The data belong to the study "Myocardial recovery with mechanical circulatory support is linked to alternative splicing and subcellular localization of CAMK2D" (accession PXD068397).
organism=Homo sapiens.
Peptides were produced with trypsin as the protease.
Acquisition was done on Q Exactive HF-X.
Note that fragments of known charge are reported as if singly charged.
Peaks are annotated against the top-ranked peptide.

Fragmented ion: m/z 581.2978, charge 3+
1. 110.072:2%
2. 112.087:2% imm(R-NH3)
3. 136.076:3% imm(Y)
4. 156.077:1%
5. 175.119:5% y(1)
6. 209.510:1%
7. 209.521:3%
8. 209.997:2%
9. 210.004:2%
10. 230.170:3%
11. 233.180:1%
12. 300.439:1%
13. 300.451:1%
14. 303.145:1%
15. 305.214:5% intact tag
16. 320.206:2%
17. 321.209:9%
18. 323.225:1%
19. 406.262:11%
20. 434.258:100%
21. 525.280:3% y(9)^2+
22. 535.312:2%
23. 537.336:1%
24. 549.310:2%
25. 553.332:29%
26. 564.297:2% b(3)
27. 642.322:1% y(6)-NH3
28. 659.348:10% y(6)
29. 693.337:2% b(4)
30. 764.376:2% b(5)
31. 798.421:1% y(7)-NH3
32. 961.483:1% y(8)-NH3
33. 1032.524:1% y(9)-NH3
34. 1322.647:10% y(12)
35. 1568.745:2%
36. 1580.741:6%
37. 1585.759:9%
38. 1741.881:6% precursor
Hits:
1) [TMTpro]-DGSEAYRPGTTQR (very strong, 99%)
Chemical formula: C66[13C]7H117N21[15N]2O26; Error: +0.0 ppm; Matched intensity: 22%; From protein: Serine/threonine-protein kinase MARK1 (MARK1, Q9P0L2); Organism: Homo sapiens; Neutral mass: 1740.872 Da; Stretches of unproven order: G2-S3, Y6-R7, P8-Q12